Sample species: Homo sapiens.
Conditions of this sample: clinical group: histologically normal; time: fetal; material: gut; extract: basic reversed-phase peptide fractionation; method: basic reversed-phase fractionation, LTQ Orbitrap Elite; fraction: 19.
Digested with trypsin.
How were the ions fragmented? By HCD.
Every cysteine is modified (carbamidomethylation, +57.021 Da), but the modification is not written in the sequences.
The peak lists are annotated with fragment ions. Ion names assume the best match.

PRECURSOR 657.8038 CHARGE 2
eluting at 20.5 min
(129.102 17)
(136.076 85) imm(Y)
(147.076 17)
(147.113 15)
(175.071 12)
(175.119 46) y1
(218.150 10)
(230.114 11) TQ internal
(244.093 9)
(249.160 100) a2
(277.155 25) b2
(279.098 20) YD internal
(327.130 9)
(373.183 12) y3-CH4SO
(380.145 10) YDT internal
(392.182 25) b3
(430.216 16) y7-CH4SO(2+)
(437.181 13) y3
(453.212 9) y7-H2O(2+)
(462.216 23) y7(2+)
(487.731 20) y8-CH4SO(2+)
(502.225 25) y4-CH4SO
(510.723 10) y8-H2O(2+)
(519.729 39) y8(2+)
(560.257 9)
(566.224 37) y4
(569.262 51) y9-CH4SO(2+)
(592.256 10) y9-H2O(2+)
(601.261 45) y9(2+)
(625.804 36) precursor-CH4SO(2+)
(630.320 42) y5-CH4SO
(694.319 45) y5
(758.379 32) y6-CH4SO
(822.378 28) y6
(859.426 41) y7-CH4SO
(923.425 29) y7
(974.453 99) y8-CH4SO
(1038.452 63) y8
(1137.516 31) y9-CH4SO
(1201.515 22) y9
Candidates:
1. IYDTQKEM(+15.99)DR [99%]
PTMs: oxidation on M8
Molecular formula: C54H87N15O21S
Monoisotopic mass: 1313.5922 Da
Explained intensity: 92%
Bond coverage: 8 of 9
Protein match: Cocaine esterase (CES2, O00748)
Protein positions: 356-365
Stretches of unproven order: M8-D9